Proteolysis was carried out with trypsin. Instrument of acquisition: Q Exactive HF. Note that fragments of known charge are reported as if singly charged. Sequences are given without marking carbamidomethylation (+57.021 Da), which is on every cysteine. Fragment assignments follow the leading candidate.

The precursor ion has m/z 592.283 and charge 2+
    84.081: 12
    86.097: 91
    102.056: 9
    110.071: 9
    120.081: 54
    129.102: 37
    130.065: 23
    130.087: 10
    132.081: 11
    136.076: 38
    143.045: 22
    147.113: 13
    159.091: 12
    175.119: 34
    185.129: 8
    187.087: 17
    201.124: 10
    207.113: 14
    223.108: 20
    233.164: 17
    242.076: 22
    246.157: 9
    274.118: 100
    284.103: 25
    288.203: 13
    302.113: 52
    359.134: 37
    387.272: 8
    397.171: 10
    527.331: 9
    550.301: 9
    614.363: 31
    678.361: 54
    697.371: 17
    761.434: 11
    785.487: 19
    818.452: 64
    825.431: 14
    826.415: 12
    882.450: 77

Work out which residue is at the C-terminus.
R, that is, arginine.

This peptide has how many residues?
A total of 10 residues.

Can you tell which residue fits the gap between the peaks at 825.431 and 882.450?
The residue matching the gap of 57.019 is glycine (G), residue mass 57.021.

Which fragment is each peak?
175.119 is y1 | 288.203 is y2 | 678.361 is y6 | 825.431 is y7 | 882.450 is y8 | 302.113 is b2 | 359.134 is b3 | 527.331 is y5-64 | 614.363 is y6-64 | 761.434 is y7-64 | 818.452 is y8-64 | 284.103 is b2-18 | 274.118 is a2 | 86.097 is imm. L/I | 120.081 is imm. F | 159.091 is imm. W

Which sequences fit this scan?
DWGFSGVM(ox)LR
How sure: 0.99

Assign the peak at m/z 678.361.
m/z 678.361 is due to y6, that is, the last 6 residues (SGVMLR), charge 1+.